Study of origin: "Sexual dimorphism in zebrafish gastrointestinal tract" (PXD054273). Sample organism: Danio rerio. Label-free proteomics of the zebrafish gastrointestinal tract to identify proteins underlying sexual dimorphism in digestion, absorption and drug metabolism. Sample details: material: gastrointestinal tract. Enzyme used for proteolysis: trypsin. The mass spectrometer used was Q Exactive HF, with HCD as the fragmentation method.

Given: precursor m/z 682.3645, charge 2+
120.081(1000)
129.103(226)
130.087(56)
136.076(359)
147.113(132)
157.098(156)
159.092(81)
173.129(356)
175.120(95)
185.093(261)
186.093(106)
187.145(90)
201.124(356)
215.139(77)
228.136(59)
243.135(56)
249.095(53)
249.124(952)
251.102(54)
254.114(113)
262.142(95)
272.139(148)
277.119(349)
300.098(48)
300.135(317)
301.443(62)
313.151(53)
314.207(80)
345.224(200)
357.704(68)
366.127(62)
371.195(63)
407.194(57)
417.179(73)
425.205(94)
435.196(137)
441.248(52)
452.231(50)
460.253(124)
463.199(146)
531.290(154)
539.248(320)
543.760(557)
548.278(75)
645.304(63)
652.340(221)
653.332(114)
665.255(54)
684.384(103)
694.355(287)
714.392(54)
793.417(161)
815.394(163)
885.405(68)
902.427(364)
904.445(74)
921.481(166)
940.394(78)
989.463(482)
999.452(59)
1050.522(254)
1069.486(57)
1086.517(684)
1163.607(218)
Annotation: {"y1": 175.12, "y3": 345.22, "y4": 460.25, "y5": 531.29, "y6": 694.36, "y7": 793.42, "y8": 921.48, "y9": 1050.52, "y10": 1163.61, "b2": 201.12, "b3": 314.21, "y8-NH3": 904.45, "a2": 173.13, "IEQ internal": 371.20, "Imm-Y": 136.08}
Candidates, best first:
- TVIEQVYAN[Deamidated]GIR (confident)
Chemical formula: C60H98N16O20; Monoisotopic mass: 1362.7143 Da; Precursor mass error: +0.1 ppm; Intensity explained: 25%; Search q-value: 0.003; Source protein: E3 ubiquitin-protein ligase MARCHF6 (marchf6, A0A8M2BAR2); Residues: 814-825; Taxon: Danio rerio; Neutral mass: 1362.714 Da; Order taken from the database: T1-V2, G10-I11